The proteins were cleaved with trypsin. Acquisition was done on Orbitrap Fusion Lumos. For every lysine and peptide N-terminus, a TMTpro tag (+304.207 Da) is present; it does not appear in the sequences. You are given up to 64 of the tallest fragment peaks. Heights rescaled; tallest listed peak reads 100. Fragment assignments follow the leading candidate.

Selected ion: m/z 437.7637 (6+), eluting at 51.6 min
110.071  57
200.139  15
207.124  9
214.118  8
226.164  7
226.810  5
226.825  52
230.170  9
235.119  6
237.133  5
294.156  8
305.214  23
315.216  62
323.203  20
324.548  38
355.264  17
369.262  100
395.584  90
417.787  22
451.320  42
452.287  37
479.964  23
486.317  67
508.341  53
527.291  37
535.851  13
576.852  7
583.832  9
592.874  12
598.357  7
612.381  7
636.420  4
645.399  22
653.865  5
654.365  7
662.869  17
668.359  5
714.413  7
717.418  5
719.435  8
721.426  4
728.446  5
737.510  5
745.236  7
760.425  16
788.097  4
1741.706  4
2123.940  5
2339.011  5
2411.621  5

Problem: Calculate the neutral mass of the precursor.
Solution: Neutral mass = 6 × (m/z − 1.00728) = 2620.539 Da.

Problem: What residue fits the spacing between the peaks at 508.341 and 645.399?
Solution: The gap equals 137.058 and corresponds to histidine (H), which has a residue mass of 137.059.

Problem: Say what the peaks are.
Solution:
m/z 110.07: immonium H
m/z 207.12: int. PH-CO
m/z 214.12: int. VN
m/z 226.16: y1++
m/z 235.12: int. PH
m/z 237.13: int. HV
m/z 294.16: int. GHV
m/z 305.21: intact tag
m/z 323.20: y3++
m/z 324.55: b3+++
m/z 369.26: b1++
m/z 395.58: b5+++
m/z 417.79: b2++
m/z 451.32: y1
m/z 452.29: b7+++
m/z 486.32: b3++
m/z 508.34: y2
m/z 527.29: y7++
m/z 535.85: b4++
m/z 583.83: y8++
m/z 592.87: b5++
m/z 645.40: y3
m/z 653.87: y10-H2O++
m/z 654.37: y10-H2O++ iso1
m/z 662.87: y10++
m/z 728.45: b8++
m/z 737.51: b1
m/z 760.43: y4

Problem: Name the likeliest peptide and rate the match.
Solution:
* KPHVNIGTIGHVDHGK	almost certain